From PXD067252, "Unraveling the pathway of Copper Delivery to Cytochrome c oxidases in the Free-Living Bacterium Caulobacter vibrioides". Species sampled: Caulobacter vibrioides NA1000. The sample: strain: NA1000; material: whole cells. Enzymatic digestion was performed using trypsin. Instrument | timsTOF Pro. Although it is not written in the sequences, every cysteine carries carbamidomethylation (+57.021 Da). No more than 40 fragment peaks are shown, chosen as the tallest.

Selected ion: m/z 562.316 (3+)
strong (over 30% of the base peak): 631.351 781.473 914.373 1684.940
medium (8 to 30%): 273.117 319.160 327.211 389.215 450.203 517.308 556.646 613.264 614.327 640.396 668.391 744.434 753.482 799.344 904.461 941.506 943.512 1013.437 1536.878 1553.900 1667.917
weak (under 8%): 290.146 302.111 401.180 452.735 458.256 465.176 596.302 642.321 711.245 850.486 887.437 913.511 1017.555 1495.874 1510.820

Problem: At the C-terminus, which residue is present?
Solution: R, that is, arginine.

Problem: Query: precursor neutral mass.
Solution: 1683.926 Da. Working: subtract the proton mass 1.00728 from the m/z, then multiply by 3.

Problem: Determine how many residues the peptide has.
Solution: Residue count: 14.

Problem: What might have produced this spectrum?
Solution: MGLRPILCINKVDR (high, 99%)

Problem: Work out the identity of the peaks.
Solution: 273.117 [y_2-NH3]; 290.146 [y_2]; 327.211 [internal GLR]; 389.215 [y_3]; 452.735 [y_7^2]; 458.256 [b_4]; 517.308 [y_4]; 556.646 [precursor-NH3^3]; 614.327 [y_5-NH3]; 631.351 [y_5]; 640.396 [a_6]; 668.391 [b_6]; 744.434 [y_6]; 753.482 [a_7]; 781.473 [b_7]; 887.437 [y_7-NH3]; 904.461 [y_7]; 913.511 [a_8]; 941.506 [b_8]; 1017.555 [y_8]; 1510.820 [b_13]; 1536.878 [y_13-NH3]; 1553.900 [y_13]; 1684.940 [precursor]

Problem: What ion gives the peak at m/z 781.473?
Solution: Assignment for m/z 781.473: b_7, i.e. the first 7 residues (MGLRPIL), charge 1+.